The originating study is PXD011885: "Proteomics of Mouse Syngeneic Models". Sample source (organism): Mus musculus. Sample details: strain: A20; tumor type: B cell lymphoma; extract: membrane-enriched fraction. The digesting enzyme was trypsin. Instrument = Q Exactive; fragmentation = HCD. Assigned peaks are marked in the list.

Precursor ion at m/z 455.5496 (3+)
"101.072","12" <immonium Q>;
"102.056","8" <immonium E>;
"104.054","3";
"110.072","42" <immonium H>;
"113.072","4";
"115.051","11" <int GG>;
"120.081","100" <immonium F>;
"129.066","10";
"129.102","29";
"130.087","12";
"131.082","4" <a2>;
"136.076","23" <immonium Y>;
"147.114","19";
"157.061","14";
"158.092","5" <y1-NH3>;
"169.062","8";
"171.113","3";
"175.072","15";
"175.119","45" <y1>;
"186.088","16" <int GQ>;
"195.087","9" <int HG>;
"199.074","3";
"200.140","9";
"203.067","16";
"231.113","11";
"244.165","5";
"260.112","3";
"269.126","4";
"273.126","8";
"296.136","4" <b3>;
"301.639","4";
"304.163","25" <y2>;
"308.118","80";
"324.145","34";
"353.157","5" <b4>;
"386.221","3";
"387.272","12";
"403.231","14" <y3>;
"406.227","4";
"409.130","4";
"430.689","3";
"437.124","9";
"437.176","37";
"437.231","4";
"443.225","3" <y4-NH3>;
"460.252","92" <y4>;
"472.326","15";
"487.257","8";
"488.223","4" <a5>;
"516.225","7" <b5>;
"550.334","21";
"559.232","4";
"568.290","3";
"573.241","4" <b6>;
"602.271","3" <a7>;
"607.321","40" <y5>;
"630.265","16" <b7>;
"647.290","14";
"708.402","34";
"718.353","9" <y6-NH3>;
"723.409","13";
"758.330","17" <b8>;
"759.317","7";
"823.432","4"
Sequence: ASHGYGGQFGVER (very strong, 99%)
Modifications: none
Theoretical neutral mass: 1363.6269 Da
Backbone bonds with an ion: 10 of 12